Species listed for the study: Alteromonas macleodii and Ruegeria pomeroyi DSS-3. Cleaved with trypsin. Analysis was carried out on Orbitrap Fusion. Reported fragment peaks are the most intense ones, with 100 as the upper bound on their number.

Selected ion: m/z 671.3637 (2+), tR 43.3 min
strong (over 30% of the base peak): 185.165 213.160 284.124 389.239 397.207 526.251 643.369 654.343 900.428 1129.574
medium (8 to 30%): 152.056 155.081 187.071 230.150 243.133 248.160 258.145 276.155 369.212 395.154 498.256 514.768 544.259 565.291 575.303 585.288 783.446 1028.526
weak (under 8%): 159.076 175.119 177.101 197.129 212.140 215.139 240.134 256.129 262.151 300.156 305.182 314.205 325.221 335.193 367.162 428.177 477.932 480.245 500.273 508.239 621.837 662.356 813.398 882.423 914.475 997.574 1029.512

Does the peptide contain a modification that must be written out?
None to report.

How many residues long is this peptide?
Peptide length = 12 residues.

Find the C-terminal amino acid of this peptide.
Lysine, symbol K.

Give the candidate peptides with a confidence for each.
#1 VLTKSEVSYSTK	0.99

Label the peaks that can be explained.
185.165 (a2); 213.160 (b2); 230.150 (y2-H2O); 248.160 (y2); 314.205 (b3); 335.193 (y3); 480.245 (y4-H2O); 498.256 (y4); 514.768 (y9(2+)); 565.291 (y10(2+)); 585.288 (y5); 621.837 (y11(2+)); 662.356 (precursor-H2O(2+)); 813.398 (y7); 882.423 (y8-H2O); 900.428 (y8); 1028.526 (y9); 1129.574 (y10)

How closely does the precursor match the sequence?
That is an error of -4.4 ppm, since the calculated m/z is 671.3666.

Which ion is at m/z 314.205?
The ion b3 accounts for m/z 314.205: the first 3 residues (VLT), charge 1+.

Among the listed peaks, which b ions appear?
b2 and b3.